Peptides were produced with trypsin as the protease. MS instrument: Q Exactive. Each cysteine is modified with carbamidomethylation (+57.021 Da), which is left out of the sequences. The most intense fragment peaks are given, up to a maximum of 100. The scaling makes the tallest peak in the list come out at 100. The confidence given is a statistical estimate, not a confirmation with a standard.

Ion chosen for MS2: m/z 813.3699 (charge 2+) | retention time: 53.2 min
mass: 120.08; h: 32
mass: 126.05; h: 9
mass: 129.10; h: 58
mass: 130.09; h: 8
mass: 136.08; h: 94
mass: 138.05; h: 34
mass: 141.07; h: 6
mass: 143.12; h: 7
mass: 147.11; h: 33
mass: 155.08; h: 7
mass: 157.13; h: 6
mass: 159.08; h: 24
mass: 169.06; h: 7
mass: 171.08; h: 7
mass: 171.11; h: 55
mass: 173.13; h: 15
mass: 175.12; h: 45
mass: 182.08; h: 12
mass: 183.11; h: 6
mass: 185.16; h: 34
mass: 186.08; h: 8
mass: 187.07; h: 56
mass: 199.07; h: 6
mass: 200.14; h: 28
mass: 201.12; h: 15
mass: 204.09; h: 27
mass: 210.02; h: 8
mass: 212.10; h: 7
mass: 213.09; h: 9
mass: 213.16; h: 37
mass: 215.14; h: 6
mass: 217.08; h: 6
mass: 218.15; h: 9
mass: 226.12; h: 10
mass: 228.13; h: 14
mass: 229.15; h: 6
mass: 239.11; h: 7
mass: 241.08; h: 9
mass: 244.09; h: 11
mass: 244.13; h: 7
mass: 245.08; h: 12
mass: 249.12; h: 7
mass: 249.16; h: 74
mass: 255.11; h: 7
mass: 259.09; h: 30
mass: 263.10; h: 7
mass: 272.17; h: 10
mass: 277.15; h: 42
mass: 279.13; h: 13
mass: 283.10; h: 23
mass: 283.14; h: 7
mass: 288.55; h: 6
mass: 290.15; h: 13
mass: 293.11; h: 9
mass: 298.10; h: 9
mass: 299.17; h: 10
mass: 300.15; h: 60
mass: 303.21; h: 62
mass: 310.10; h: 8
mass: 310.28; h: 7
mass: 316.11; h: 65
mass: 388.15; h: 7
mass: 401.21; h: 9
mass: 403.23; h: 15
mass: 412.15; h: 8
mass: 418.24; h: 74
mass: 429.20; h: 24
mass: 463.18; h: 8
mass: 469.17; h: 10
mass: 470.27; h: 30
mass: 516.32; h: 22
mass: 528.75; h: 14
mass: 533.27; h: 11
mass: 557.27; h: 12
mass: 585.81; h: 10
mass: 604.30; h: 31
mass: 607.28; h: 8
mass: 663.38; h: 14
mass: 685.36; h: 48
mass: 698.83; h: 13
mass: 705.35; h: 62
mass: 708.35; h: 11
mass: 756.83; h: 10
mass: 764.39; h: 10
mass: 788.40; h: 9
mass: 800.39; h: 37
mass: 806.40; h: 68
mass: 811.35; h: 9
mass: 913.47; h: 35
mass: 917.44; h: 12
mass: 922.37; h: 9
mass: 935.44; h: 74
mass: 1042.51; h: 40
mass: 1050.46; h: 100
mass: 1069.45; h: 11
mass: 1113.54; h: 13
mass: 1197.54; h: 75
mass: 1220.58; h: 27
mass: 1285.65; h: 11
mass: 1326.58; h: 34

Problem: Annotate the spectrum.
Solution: 120.08 (imm. F) | 129.10 (y1-H2O) | 130.09 (y1-NH3) | 143.12 (a2) | 147.11 (y1) | 171.11 (b2) | 298.10 (int GEE-H2O) | 300.15 (b3) | 303.21 (y2) | 316.11 (int GEE) | 401.21 (y3-NH3) | 418.24 (y3) | 429.20 (b4) | 463.18 (int GEEF) | 533.27 (y4) | 604.30 (y5) | 705.35 (y6) | 756.83 (y13++) | 806.40 (y7) | 917.44 (y8-H2O) | 935.44 (y8) | 1050.46 (y9) | 1197.54 (y10) | 1326.58 (y11)

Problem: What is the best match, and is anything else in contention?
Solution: LGEEFDETTADDRK
Confidence: firm
Probably co-isolated: VLEDKELDSQPTPR, 2+, precursor 813.92. Ions: 175.12 (y1) | 213.16 (b2) | 470.27 (y4) | 685.36 (y6) | 800.39 (y7) | 913.47 (y8) | 1042.51 (y9)